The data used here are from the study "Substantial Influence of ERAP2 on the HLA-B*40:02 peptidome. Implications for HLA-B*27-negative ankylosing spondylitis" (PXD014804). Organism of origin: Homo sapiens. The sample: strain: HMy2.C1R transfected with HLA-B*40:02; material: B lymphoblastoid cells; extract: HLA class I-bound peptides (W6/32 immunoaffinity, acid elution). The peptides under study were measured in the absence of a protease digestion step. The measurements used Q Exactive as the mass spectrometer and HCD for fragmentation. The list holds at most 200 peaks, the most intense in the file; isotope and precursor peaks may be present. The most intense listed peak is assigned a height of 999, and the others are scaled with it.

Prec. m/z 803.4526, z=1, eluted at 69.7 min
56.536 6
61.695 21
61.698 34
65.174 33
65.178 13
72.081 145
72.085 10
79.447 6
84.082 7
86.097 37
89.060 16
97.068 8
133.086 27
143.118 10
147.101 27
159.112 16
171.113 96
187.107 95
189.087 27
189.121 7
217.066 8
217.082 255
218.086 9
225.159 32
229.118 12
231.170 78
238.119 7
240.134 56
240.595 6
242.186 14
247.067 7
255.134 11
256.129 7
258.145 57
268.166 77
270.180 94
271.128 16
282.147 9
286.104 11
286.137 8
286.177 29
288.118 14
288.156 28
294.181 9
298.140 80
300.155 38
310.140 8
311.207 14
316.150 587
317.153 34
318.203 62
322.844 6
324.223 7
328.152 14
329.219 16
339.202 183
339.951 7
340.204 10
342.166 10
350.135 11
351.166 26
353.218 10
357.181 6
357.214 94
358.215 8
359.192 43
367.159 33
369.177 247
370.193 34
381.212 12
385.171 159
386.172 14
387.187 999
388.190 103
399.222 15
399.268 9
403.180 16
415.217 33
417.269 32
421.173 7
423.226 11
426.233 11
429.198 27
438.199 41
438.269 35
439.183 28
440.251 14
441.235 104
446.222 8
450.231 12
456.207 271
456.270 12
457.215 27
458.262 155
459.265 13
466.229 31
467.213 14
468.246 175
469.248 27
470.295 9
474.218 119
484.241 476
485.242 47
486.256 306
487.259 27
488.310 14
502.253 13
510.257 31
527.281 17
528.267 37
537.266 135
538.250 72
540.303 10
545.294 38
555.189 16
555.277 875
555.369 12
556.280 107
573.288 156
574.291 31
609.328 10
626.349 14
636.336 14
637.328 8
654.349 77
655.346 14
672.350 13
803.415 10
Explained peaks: Imm-V (72.081), Imm-L/I (86.097), VA-CO internal (143.118), VS-CO internal (159.112), VA internal (171.113), VS internal (187.107), a2+ (189.087), b2+ (217.082), b2+ M+1 (218.086), EV internal (229.118), y2+ (231.170), AVS-H2O internal (240.134), AVS internal (258.145), VSV-H2O internal (268.166), VAV internal (270.180), EVA-H2O internal (282.147), VSV internal (286.177), a3+ (288.156), EVA internal (300.155), b3+ (316.150), b3+ M+1 (317.153), y3+ (318.203), VAVS internal (357.214), VAVS internal M+1 (358.215), a4+ (359.192), b4-H2O+ (369.177), b4+ (387.187), b4+ M+1 (388.190), EVAV internal (399.222), y4+ (417.269), a5+ (458.262), a5+ M+1 (459.265), b5-H2O+ (468.246), b5-H2O+ M+1 (469.248), y5-H2O+ (470.295), b5+ (486.256), b5+ M+1 (487.259), y5+ (488.310), a6+ (545.294), b6-H2O+ (555.277), b6-H2O+ M+1 (556.280), b6+ (573.288), b6+ M+1 (574.291), b7-H2O+ (654.349), b7-H2O+ M+1 (655.346), b7+ (672.350)
Candidate: SEVAVSVL
Certainty: 0.99
Other possibilities: nothing close
Mods: none
Calculated mass: 802.4436 Da
Share of listed intensity explained: 66%
Species: Homo sapiens